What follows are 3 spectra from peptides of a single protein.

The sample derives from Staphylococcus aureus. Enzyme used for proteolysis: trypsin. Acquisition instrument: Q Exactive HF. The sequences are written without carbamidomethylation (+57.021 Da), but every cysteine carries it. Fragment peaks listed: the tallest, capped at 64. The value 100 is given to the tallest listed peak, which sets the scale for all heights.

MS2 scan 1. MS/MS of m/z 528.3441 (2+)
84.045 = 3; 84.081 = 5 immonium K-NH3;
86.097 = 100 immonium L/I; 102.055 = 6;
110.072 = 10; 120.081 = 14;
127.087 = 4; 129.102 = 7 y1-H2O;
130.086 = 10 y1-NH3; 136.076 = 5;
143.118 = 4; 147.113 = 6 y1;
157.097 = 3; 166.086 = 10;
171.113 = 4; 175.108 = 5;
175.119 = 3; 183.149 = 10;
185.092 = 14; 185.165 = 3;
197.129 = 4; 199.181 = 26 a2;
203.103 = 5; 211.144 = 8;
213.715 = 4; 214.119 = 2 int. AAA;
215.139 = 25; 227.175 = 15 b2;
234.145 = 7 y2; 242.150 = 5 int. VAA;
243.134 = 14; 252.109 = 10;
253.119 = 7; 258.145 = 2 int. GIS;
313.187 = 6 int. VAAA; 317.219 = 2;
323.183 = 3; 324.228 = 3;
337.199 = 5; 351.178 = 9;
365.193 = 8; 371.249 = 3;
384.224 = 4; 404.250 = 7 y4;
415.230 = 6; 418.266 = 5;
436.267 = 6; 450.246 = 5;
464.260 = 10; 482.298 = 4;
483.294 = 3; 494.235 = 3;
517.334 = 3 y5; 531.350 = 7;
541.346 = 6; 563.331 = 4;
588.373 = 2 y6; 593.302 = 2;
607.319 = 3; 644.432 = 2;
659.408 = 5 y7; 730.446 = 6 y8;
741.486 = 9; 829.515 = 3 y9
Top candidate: LLVAAAIGISK (confidence 0.99)
Likely co-fragmented peptide: TTLPILTGIK [z=2] - 203.10 = b2, 317.22 = y3, 418.27 = y4, 531.35 = y5, 644.43 = y6, 741.49 = y7

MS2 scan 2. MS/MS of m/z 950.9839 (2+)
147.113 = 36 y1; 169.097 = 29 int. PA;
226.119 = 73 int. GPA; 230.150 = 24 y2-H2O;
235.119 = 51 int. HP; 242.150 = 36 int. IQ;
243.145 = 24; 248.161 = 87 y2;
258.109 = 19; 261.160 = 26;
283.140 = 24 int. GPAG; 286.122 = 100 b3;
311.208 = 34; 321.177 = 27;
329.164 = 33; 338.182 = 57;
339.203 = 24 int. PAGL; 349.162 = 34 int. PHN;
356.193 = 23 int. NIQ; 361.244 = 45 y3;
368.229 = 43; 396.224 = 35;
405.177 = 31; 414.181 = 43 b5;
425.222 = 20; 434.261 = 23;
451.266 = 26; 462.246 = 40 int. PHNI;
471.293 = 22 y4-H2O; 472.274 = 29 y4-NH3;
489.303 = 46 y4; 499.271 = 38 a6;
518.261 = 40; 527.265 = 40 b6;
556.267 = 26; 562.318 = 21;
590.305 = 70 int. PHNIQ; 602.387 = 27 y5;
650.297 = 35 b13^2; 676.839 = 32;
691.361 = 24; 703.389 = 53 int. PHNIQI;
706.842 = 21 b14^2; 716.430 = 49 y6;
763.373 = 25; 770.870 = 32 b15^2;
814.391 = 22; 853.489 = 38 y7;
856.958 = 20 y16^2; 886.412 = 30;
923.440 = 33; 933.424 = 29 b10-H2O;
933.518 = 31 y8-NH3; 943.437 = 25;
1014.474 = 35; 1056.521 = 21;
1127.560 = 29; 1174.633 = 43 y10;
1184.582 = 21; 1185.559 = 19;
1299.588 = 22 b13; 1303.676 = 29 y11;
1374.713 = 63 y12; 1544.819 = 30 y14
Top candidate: MGPAGLAESHPHNIQITK (confidence 0.90)

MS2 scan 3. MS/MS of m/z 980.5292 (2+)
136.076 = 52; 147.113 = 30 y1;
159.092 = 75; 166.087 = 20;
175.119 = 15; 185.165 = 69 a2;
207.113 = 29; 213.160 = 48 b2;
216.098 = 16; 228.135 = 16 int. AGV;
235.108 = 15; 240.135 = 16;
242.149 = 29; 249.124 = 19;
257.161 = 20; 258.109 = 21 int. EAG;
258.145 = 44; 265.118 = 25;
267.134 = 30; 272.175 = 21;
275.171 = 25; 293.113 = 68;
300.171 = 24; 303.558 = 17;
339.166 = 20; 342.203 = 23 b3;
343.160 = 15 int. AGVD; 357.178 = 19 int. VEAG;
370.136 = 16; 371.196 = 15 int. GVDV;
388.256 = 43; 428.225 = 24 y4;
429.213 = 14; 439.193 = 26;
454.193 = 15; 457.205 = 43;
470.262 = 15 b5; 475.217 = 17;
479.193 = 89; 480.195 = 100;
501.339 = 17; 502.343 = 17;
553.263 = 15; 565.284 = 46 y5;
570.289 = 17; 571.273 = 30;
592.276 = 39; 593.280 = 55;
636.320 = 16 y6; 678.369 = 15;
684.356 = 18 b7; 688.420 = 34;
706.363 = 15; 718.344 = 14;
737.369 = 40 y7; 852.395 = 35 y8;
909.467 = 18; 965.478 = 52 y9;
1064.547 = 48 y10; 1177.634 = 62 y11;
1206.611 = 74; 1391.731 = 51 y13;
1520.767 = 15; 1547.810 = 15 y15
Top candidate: LVEAGVDVLVIDTAHGHSK (confidence 0.99)

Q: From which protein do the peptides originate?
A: Inosine-5'-monophosphate dehydrogenase (guaB, P65169).

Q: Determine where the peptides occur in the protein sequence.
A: LLVAAAIGISK (220-230), LVEAGVDVLVIDTAHGHSK (239-257), MGPAGLAESHPHNIQITK (464-481).

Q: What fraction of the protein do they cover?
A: 10% (48 of 488 residues).